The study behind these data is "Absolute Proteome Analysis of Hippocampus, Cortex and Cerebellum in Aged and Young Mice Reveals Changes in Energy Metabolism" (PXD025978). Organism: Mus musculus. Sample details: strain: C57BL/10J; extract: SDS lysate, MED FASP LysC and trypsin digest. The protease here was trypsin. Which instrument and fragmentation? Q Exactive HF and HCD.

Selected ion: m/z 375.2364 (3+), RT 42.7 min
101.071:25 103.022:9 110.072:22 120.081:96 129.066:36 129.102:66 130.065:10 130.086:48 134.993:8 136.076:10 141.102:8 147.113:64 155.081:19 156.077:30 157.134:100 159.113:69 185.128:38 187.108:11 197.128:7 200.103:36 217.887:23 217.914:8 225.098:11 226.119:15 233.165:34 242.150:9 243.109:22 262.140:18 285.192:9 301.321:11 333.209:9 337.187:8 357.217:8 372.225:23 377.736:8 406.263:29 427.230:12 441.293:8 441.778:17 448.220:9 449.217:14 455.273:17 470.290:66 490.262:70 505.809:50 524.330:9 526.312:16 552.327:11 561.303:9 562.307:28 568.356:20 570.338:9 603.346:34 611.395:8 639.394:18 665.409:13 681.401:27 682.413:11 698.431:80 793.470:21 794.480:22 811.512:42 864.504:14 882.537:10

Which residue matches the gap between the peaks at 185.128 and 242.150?
The interval measures 57.022 and matches glycine (G), residue mass 57.021.

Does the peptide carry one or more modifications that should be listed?
Nope.

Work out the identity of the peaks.
immonium Q = 101.071 | y1-H2O = 129.102 | y1-NH3 = 130.086 | y1 = 147.113 | a2 = 157.134 | b2 = 185.128 | int. AGA = 200.103 | b3 = 242.150 | y3 = 372.225 | y7^2 = 406.263 | y8^2 = 441.778 | y9^2 = 470.290 | y10^2 = 505.809 | a7 = 611.395 | b7 = 639.394 | y6-NH3 = 681.401 | y6 = 698.431 | y7 = 811.512

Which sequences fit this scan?
1) LAGALGRLPQK	0.99

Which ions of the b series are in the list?
b2, b3 and b7.